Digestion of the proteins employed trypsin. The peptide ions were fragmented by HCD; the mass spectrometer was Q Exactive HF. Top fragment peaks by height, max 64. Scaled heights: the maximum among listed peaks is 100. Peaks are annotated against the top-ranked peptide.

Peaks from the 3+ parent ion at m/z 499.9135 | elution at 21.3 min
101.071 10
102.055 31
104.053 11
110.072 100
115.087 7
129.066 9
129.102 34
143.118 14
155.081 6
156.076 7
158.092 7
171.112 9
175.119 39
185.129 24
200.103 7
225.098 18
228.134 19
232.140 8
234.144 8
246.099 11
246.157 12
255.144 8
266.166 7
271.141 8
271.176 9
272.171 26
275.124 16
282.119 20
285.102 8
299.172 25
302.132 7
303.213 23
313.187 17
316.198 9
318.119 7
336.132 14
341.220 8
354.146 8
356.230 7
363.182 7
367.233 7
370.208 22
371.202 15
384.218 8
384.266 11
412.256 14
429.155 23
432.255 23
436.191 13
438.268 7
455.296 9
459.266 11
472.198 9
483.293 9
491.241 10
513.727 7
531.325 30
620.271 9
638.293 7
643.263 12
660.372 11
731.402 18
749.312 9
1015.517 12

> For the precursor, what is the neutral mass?
That works out to 1496.719 Da: (m/z − 1.00728) × 3.

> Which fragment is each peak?
| m/z | ion |
|---|---|
| 102.06 | a(1) |
| 110.07 | Imm-H |
| 158.09 | y(1)-17 |
| 175.12 | y(1) |
| 266.17 | y(4)^2 |
| 303.21 | y(2) |
| 336.13 | b(3)-18 |
| 354.15 | b(3) |
| 432.26 | y(3) |
| 531.33 | y(4) |
| 620.27 | b(6)-18 |
| 638.29 | b(6) |
| 660.37 | y(5) |
| 731.40 | y(6) |
| 749.31 | b(7)-18 |

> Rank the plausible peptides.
{"ESHLNGEAEVEKR": 0.99}

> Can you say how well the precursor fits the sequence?
The error is -2.2 ppm relative to the theoretical m/z of 499.9146.

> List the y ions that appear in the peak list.
y1, y2, y3, y4, y5 and y6.

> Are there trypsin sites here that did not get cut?
Missed after K12; count 1.

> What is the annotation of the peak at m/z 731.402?
mz=731.402; ion=y(6); description=the last 6 residues (AEVEKR), charge 1+